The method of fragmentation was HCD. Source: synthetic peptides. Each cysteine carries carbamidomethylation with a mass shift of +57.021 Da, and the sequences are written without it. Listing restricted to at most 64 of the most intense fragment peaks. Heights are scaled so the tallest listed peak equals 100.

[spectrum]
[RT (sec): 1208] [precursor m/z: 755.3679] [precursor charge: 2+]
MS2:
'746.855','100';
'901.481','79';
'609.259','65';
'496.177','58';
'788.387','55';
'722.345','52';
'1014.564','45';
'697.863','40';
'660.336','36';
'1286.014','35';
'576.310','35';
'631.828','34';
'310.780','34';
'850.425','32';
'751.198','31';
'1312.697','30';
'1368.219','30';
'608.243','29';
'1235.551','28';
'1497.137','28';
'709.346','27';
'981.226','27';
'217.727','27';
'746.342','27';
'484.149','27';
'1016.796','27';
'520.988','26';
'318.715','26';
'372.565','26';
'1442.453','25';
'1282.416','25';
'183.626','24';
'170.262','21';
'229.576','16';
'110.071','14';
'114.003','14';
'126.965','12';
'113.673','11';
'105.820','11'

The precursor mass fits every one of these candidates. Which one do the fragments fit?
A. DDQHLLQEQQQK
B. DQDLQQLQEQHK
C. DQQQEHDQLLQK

A
Matched ions (b and y): 10 for A, 2 for B and 2 for C.

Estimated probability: 0.99
Peaks accounted for:
imm H 110.071
b4 496.177
y9++ 576.310
b5 609.259
y10-NH3++ 631.828
y5 660.336
y11++ 697.863
b6 722.345
precursor-NH3++ 746.855
y6 788.387
y7 901.481
y8 1014.564
b10 1235.551